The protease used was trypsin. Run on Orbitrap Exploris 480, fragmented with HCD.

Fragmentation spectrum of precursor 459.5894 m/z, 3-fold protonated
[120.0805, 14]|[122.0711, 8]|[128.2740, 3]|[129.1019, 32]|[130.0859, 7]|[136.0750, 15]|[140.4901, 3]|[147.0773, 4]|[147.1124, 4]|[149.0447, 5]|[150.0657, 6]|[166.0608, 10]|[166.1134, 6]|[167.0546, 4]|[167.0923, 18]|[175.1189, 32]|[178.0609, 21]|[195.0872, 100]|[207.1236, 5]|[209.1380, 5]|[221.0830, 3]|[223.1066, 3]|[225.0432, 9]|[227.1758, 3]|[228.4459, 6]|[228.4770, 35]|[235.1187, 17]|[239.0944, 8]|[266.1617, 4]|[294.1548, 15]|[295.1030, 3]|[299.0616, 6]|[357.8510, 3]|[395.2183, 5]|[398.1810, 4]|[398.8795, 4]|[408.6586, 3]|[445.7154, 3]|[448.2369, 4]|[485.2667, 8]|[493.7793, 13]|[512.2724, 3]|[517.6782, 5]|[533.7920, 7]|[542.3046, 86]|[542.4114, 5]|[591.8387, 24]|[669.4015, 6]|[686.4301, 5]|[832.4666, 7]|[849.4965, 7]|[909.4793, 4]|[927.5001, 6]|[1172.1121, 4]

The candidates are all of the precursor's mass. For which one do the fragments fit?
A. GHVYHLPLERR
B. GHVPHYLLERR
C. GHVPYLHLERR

Answer: B (GHVPHYLLERR).

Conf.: very high
Matched peaks: 136.0750 (immonium Y) | 166.1134 (y2++) | 167.0923 (a2) | 175.1189 (y1) | 195.0872 (b2) | 207.1236 (int(PH-CO)) | 227.1758 (int(LL)) | 235.1187 (int(PH)) | 266.1617 (a3) | 294.1548 (b3) | 398.1810 (int(PHY)) | 485.2667 (y7-NH3++) | 493.7793 (y7++) | 533.7920 (y8-NH3++) | 542.3046 (y8++) | 591.8387 (y9++) | 669.4015 (y5-NH3) | 686.4301 (y5) | 832.4666 (y6-NH3) | 849.4965 (y6)